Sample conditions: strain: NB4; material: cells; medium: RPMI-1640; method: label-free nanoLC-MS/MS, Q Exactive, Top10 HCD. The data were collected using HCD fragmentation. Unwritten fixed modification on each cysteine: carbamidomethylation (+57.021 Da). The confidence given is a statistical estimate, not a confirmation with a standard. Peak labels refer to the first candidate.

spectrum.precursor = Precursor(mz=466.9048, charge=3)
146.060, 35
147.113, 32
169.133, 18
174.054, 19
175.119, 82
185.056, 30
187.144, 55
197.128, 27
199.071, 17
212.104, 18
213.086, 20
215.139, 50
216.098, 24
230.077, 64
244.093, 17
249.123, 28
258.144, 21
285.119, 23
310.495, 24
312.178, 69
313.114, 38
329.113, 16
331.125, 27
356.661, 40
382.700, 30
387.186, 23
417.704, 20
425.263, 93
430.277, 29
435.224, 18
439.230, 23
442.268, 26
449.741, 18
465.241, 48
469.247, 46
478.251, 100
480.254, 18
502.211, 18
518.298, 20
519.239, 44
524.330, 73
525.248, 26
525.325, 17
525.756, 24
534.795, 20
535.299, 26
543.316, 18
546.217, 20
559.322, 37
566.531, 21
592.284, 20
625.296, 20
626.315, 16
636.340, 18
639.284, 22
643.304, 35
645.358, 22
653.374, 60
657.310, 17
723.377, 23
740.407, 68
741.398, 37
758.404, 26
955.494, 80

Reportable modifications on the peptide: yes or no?
No, none.

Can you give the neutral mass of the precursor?
That works out to 1397.693 Da: (m/z − 1.00728) × 3.

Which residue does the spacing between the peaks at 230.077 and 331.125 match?
The spacing of 101.048 matches threonine (T), whose residue mass is 101.048.

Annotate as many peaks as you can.
y1 at 175.12, y2 at 312.18, y3 at 425.26, y4 at 524.33, y5 at 653.37, y6 at 740.41, y8^2+ at 449.74, y9 at 955.49, y9^2+ at 478.25, y10^2+ at 534.80, b2 at 230.08, b3 at 331.13, y6-NH3 at 723.38, y9-H2O^2+ at 469.25, b3-H2O at 313.11, TL-CO internal at 187.14, TL-H2O internal at 197.13, TL internal at 215.14, NT internal at 216.10, y10^2+ 13C at 535.30

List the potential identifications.
DNTLGGTSEVIHR
Conf.: very high

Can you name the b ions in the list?
b2 and b3.